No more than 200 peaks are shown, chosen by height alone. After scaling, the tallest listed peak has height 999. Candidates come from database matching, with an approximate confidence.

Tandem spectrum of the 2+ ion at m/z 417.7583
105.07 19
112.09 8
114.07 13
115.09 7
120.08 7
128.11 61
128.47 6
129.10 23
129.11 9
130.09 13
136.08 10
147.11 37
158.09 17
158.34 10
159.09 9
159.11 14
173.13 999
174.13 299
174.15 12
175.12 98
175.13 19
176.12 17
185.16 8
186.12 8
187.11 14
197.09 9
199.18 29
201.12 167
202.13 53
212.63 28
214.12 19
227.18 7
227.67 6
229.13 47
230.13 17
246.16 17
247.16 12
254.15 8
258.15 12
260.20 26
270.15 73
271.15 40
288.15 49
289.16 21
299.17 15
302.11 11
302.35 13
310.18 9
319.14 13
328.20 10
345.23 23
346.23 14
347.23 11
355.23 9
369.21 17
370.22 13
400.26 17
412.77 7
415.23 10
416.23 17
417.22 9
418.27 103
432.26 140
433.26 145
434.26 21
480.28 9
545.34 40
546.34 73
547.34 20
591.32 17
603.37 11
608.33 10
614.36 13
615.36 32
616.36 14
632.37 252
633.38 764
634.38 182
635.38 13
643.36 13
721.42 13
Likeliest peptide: IIQGLYK
ID confidence: 90%
PTMs: none
Formula: C40H67N9O10
Calculated monoisotopic mass: 833.5011 Da
Mass error: +1.1 ppm
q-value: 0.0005
Taxon: Saccharomyces cerevisiae
Observed mass: 833.502 Da
Peaks accounted for:
y1-H2O+: 129.10
y1-NH3+: 130.09
Imm-Y: 136.08
y1+: 147.11
a2+: 199.18
b2+: 227.18
y2+: 310.18
b3+: 355.23
y4+: 480.28
y5-NH3+: 591.32
y5+: 608.33
y6+: 721.42

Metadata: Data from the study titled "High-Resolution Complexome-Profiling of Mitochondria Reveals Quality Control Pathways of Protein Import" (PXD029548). Origin (species): Saccharomyces cerevisiae. Sample conditions: material: isolated mitochondria; extract: digitonin-solubilised protein complexes, blue native gel slice; fraction: gel slice 113. Proteolytic enzyme: trypsin. Data were collected on Orbitrap Exploris 480.